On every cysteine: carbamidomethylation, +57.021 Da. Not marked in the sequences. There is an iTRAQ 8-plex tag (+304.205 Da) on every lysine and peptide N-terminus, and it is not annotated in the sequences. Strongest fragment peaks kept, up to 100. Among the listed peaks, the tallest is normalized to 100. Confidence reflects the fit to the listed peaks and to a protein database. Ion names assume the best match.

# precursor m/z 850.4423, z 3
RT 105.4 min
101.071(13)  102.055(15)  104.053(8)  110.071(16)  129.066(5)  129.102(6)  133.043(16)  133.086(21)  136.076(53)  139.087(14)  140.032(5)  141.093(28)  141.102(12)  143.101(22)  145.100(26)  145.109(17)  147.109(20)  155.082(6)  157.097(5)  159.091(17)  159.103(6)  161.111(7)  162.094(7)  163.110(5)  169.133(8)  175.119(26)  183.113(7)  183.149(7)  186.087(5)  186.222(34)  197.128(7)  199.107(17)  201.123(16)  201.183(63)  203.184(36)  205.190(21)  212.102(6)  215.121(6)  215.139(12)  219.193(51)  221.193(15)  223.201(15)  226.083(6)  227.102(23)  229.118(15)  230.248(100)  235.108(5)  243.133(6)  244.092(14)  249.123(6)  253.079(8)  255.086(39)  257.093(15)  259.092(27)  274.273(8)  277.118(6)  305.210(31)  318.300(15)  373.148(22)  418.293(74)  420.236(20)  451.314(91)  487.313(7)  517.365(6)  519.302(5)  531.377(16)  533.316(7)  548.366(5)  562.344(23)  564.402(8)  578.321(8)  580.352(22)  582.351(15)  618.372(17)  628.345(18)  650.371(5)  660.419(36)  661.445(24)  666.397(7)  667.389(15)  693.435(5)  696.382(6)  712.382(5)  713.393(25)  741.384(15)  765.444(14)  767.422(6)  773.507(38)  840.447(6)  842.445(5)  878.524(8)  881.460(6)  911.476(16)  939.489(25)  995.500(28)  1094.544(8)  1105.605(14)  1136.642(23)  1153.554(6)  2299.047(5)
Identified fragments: 102.055 (immonium E), 104.053 (immonium M), 133.043 (immonium C(cam)), 305.210 (tag ion), 418.293 (b(1)), 451.314 (y(1)), 531.377 (b(2)), 582.351 (y(2)), 660.419 (b(3)), 713.393 (y(3)), 773.507 (b(4)), 939.489 (y(5)), 1136.642 (b(7))
Putative peptide: LLELFTDLSCNPEMMK
Posterior probability: 0.99
PTMs: only the fixed ones; Chemical formula: C98[13C]14H185N25[15N]2O33S3; Mass error: -5.9 ppm; Matched intensity: 24%; Species: Homo sapiens; Observed mass: 2548.305 Da

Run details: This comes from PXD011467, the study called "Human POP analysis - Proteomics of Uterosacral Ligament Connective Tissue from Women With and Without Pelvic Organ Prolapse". Sample origin: Homo sapiens. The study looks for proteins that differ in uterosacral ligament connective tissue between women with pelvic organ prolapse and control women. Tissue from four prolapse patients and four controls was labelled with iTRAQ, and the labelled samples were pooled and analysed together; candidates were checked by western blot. Experimental condition: material: uterosacral ligament connective tissue. The protease here was trypsin. Data were collected on Q Exactive.